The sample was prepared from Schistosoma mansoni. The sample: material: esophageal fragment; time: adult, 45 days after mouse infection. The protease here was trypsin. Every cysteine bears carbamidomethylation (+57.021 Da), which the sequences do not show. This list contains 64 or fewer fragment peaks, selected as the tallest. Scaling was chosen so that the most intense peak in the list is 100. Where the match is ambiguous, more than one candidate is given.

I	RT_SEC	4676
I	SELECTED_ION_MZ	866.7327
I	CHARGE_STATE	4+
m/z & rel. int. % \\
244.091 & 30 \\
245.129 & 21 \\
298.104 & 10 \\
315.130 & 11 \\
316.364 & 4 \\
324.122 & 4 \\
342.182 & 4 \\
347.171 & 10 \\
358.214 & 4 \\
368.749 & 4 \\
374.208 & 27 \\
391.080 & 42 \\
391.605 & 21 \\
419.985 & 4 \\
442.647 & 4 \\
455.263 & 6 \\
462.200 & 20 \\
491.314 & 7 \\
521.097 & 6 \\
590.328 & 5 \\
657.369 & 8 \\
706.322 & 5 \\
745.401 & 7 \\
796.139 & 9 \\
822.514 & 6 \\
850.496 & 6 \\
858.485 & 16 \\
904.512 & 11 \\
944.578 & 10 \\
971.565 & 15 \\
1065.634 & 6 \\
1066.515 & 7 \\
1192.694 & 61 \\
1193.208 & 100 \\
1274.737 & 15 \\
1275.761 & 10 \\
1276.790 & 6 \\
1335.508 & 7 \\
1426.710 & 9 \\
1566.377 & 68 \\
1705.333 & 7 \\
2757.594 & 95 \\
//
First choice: unidentified